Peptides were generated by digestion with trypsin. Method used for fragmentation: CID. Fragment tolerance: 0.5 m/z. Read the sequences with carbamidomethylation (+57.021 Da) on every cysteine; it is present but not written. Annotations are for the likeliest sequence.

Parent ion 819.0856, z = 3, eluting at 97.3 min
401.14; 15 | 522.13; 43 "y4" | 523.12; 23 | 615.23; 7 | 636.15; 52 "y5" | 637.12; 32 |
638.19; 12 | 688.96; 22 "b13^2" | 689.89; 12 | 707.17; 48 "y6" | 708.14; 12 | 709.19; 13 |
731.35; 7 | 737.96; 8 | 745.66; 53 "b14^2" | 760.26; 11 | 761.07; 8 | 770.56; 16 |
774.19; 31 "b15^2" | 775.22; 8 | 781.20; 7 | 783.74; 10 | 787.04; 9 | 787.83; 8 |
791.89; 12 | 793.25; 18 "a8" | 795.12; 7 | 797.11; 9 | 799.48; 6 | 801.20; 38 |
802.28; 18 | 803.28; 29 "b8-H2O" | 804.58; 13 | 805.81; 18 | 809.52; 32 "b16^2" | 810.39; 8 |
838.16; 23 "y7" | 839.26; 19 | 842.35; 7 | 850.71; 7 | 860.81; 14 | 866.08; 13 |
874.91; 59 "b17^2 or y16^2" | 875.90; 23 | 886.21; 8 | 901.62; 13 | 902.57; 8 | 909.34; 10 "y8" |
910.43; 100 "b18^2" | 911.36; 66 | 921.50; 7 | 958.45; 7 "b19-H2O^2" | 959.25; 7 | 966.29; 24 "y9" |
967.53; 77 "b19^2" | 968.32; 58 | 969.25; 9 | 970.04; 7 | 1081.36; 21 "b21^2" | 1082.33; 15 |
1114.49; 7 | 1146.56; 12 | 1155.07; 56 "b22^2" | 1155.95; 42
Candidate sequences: {"SGLDPHTLLDVLDLGAMANPMFK": 0.99}
Mods: none | Molecular formula: C109H175N27O33S2 | Monoisotopic mass: 2454.2287 Da | Precursor error: +2.6 ppm | Intensity explained: 51% | Cleavages seen: 9 of 22 | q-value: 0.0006 | Order not fixed by the main ion series: S1-D13, P20-M21